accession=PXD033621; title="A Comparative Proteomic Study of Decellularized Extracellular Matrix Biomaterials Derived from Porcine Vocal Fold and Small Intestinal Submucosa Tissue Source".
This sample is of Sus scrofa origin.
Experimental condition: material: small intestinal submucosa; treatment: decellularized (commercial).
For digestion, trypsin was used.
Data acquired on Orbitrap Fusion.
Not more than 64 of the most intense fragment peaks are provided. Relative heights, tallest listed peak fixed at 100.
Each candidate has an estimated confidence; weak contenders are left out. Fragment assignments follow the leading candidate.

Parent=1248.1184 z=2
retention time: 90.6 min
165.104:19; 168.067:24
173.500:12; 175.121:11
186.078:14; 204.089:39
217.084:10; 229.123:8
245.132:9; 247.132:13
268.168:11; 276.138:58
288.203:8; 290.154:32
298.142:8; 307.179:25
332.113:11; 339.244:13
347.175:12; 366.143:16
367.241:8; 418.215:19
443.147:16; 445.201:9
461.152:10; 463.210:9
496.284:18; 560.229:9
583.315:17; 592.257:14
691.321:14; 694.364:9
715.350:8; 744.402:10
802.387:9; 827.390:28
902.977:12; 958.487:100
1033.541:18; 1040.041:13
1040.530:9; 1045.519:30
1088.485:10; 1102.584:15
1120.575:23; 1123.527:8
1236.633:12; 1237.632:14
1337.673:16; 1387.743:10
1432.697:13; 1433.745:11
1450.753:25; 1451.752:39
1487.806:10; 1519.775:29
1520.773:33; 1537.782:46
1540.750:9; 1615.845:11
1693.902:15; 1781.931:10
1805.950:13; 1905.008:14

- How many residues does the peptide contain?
  24 residues long.

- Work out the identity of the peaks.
  958.487 [y9], 1537.782 [b15], 1451.752 [b14 isotope], 1520.773 [b15-H2O isotope], 290.154 [b3], 1045.519 [y10], 1519.775 [b15-H2O], 1450.753 [b14], 418.215 [b4], 496.284 [int. PGLVE], 583.315 [int. PGLVES], 1337.673 [b13], 691.321 [y6], 592.257 [y5], 247.132 [y2], 347.175 [int. AFQ], 902.977 [b18 2+], 268.168 [int. PGL], 332.113 [int. SED], 445.201 [y4-H2O], 802.387 [b8], 463.210 [y4], 367.241 [int. PGLV], 1123.527 [b11], 715.350 [b7], 298.142 [int. PEA], 229.123 [y2-H2O]

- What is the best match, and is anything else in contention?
  1) AAFQPEASPSHLTLSPGLVESEDL, probability 0.99

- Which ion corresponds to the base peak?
  m/z 958.487 corresponds to y9, i.e. the last 9 residues (PGLVESEDL), charge 1+.

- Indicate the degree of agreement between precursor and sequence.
  The mass error is -0.2 ppm, as the calculated m/z is 1248.1187.

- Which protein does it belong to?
  Palladin (A0A8D1TUU9), residues 1330 to 1353 (not unique: other genes encoding it, 7).

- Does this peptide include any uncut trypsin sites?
  There are none.